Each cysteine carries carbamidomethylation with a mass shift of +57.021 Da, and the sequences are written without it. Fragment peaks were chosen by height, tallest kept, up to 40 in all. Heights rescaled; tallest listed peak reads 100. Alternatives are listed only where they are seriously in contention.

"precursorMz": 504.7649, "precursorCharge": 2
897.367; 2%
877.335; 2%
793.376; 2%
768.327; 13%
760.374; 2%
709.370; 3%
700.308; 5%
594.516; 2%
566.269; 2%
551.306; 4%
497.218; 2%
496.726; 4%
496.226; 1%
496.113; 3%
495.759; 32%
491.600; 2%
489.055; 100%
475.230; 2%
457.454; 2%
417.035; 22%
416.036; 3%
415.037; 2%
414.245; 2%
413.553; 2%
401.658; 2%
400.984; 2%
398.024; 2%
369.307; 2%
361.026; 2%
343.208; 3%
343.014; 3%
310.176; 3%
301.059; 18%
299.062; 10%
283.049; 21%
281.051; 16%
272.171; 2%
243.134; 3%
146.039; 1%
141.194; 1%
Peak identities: 272.171 (y2 +PR), 343.208 (y3 +A), 414.245 (y4 +A), 551.306 (y5 +H), 709.370 (y7 +SA), 495.759 (parent-H2O++)
First choice: EGLSAHAAPR
Chance of being right: 99%
Mods: none | Calculated mass: 1007.5148 Da | Matched intensity: 15% | Bond coverage: 5 of 9 | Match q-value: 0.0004 | Neutral mass: 1007.515 Da | Stretches of unproven order: E1-L3, S4-A5, P9-R10

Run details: The analysed material came from Staphylococcus aureus. Live cells labelled with biotinylated probes (2 µM) or DMSO, lysed in RIPA, streptavidin enrichment, on-bead trypsin digestion, C18 cleanup; nanoLC C18 60 min gradient, Orbitrap Exploris 480 DDA Top20; Proteome Discoverer 2.5. Sample details: strain: USA300 JE2; material: cells; medium: tryptic soy agar with 100 mM MgCl2; time: 24 h growth; extract: streptavidin enrichment of probe-labelled proteins. The digest was prepared with trypsin. Peptides were fragmented with CID.